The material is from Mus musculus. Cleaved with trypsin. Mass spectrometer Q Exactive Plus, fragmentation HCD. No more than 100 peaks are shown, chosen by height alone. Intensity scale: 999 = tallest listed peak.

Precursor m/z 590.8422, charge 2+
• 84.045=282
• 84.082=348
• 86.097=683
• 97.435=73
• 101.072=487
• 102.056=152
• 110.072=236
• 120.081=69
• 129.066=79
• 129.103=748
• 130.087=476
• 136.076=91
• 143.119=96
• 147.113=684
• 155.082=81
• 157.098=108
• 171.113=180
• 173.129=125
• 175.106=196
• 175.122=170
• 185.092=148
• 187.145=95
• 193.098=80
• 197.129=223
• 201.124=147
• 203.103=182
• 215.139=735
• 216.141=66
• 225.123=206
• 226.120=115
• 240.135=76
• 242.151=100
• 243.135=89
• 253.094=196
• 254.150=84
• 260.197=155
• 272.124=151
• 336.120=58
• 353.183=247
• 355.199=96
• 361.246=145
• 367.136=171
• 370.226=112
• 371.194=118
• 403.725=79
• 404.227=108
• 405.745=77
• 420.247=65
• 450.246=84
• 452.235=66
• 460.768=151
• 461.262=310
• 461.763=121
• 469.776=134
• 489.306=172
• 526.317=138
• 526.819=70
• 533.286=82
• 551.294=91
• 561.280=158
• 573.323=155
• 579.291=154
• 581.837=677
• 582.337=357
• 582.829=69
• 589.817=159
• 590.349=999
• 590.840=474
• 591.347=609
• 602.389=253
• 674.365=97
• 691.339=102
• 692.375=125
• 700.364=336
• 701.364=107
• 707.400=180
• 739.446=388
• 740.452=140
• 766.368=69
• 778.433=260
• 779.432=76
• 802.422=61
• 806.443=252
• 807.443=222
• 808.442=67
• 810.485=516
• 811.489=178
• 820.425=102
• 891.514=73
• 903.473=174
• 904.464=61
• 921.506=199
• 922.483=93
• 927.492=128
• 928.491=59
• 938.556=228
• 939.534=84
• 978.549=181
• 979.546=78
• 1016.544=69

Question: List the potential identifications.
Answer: ELQAHIQTLK
Confidence: 99%

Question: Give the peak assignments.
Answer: 84.045 imm E-H2O; 84.082 imm K-NH3; 86.097 imm L/I; 101.072 imm Q; 102.056 a1+; 110.072 imm H; 129.103 y1-H2O+; 130.087 y1-NH3+; 147.113 y1+; 215.139 a2+; 216.141 a2+ isotope; 225.123 b2-H2O+; 242.151 internal-LQ; 243.135 b2+; 260.197 y2+; 353.183 b3-H2O+; 361.246 y3+; 370.226 y6++; 371.194 b3+; 405.745 y7++; 450.246 internal-LQAH; 452.235 b8-H2O++; 460.768 y8-H2O++; 461.262 y8-NH3++; 461.763 y8-NH3++ isotope; 469.776 y8++; 489.306 y4+; 526.317 y9++; 526.819 y9++ isotope; 551.294 a5+; 561.280 b5-H2O+; 579.291 b5+; 581.837 precursor-H2O++; 582.337 precursor-H2O++ isotope; 590.840 precursor++; 591.347 precursor++ isotope; 602.389 y5+; 674.365 b6-H2O+; 692.375 b6+; 739.446 y6+; 740.452 y6+ isotope; 802.422 b7-H2O+; 810.485 y7+; 811.489 y7+ isotope; 903.473 b8-H2O+; 904.464 b8-NH3+